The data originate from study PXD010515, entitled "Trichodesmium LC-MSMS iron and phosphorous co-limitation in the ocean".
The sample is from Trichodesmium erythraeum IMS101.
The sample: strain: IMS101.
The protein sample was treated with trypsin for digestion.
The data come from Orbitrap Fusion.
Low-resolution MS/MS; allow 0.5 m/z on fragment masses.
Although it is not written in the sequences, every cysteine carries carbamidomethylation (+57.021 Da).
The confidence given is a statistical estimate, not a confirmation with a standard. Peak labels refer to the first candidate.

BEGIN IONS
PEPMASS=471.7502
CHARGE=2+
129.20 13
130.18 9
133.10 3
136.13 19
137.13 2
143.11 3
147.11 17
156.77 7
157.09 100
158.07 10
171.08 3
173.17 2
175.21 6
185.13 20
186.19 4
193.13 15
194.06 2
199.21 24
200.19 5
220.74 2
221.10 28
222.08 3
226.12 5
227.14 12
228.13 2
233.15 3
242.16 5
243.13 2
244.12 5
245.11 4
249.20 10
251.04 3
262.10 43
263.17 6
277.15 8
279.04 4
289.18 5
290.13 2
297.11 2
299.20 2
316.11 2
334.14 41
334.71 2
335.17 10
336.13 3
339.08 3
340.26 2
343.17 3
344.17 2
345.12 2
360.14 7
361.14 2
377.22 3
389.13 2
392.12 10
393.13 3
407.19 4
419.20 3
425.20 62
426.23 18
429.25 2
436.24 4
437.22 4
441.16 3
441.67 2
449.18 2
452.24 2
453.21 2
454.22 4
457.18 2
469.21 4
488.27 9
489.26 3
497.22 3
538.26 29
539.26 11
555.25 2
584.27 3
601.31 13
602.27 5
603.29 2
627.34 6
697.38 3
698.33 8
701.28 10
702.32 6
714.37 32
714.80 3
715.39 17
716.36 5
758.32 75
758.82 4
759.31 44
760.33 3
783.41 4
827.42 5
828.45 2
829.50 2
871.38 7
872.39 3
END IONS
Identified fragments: 147.11 -> y1 +K, 262.10 -> y2 +D, 425.20 -> y3 +Y, 538.26 -> y4 +L, 701.28 -> y5 +Y, 758.32 -> y6 +G, 871.38 -> y7 +L, 185.13 -> b2 +AL, 242.16 -> b3 +G, 244.12 -> y2-H2O, 407.19 -> y3-H2O, 157.09 -> a2, 136.13 -> immonium Y, 426.23 -> y3 iso1, 539.26 -> y4 iso1, 872.39 -> y7 iso1
Sequences that fit:
* ALGYLYDK (99%)
PTMs: none
Precursor mass error: +0.0 ppm
Matched intensity: 45%
Organism: Trichodesmium erythraeum
Measured neutral mass: 941.486 Da
Residues whose order the peaks leave open: none